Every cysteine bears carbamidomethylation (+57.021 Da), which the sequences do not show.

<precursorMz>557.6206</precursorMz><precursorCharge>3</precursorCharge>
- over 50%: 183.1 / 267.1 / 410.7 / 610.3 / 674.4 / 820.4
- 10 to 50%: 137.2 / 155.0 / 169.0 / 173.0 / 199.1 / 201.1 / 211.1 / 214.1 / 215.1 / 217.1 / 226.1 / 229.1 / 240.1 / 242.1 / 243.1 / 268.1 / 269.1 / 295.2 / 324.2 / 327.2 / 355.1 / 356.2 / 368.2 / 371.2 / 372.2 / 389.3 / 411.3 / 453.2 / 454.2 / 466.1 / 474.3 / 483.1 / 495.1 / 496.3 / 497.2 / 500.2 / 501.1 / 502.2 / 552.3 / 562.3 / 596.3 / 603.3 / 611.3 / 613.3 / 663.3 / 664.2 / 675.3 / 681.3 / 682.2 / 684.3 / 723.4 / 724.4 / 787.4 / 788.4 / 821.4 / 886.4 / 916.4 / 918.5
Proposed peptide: NQEQLAAELAEFTAK(+8.01)
Confidence: 99%
Other possibilities: nothing close
Mods: a heavy SILAC label on K15
Formula: C66[13C]6H115N17[15N]2O26
Monoisotopic mass: 1669.8403 Da
Cleavages seen: 13 of 14
Protein: Radixin (RDX, P35241)
Protein's organism: Homo sapiens
Residues the ladder does not order: N1-Q2
Peak labels:
674.4  y6
243.1  b2
787.4  y7
723.4  b13++
327.2  y3
226.1  y2
603.3  y5
155.0  y1
613.3  b5
500.2  b4
474.3  y4
372.2  b3
355.1  b3-NH3
675.3  y6 isotope
684.3  b6
788.4  y7 isotope
916.4  y8

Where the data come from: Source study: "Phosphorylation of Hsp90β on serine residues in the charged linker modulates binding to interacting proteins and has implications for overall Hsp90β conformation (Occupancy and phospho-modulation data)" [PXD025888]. The sample under study is from Homo sapiens. The instrument in this experiment was Orbitrap Fusion. Low-resolution MS/MS; allow 0.5 m/z on fragment masses.